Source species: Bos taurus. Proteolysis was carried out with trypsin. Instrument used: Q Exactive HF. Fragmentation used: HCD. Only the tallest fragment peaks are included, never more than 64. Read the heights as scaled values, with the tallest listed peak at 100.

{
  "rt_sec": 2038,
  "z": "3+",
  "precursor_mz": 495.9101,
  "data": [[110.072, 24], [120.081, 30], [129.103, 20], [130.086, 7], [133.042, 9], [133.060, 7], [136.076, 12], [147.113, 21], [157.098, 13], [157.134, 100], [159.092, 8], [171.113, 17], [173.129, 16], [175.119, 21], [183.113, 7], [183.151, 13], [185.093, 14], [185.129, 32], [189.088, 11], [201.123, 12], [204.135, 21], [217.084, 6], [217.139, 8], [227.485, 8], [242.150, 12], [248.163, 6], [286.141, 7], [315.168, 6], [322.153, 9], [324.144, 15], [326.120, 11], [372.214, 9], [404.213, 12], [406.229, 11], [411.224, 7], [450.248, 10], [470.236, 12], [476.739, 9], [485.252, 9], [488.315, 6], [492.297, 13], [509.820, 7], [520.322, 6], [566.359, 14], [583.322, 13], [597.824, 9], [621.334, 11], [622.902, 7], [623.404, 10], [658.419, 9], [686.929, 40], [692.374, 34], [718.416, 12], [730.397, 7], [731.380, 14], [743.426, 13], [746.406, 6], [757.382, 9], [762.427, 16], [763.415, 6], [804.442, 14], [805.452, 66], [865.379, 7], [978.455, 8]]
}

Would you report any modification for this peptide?
Yes, report carbamidomethylation on C7.

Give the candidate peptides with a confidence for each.
ALWHLSC(cam)DVAEGK
Probability: 99%

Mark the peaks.
147.113	y1
204.135	y2
404.213	y4
865.379	y8
978.455	y9
185.129	b2
129.103	y1-H2O
130.086	y1-NH3
315.168	y3-H2O
157.134	a2
286.141	int(DVA)
110.072	imm H
133.042	imm C(cam)
159.092	imm W

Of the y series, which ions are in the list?
y1, y2, y4, y8 and y9.

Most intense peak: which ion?
m/z 157.134 is identified as a2, representing the first 2 residues (AL), charge 1+, minus CO.

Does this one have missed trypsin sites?
Zero.